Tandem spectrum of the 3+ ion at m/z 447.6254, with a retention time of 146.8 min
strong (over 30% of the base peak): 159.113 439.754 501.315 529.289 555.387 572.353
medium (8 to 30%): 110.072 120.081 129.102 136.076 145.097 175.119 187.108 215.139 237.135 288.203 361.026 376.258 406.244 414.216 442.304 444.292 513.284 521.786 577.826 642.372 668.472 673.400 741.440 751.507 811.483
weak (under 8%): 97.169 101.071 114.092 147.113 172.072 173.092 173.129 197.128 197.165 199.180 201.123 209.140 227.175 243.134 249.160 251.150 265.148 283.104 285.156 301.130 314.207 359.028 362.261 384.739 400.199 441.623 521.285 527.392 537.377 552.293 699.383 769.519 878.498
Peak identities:
mz,ion
175.119,y1
288.203,y2
444.292,y4
501.315,y5
572.353,y6
673.400,y7
442.304,b4
555.387,b5
668.472,b6
769.519,b7
384.739,y8-H2O^2+
537.377,b5-H2O
751.507,b7-H2O
376.258,b7-H2O^2+
527.392,a5
441.623,precursor-H2O^3+
285.156,int(AGGV)
314.207,int(SIL)
Leading candidate: KSILLLTAGGVIR
Confidence: firm
Mods: none
Elemental formula: C61H113N17O16
Monoisotopic mass: 1339.8551 Da
Precursor error: -0.6 ppm
Matched intensity: 34%
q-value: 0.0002
Protein: Protein purity of essence (poe, Q9VLT5)
Neutral mass: 1339.854 Da
Looks chimeric with: SVLYHVLPAWR/3 at m/z 447.59, with b2 187.108, y4 529.289, y5 642.372, b6 699.383, y6 741.440, y7 878.498

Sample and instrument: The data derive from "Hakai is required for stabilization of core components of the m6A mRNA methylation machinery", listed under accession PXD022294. Source species: Drosophila melanogaster. Protease: trypsin. Instrument and fragmentation method: Q Exactive Plus, HCD.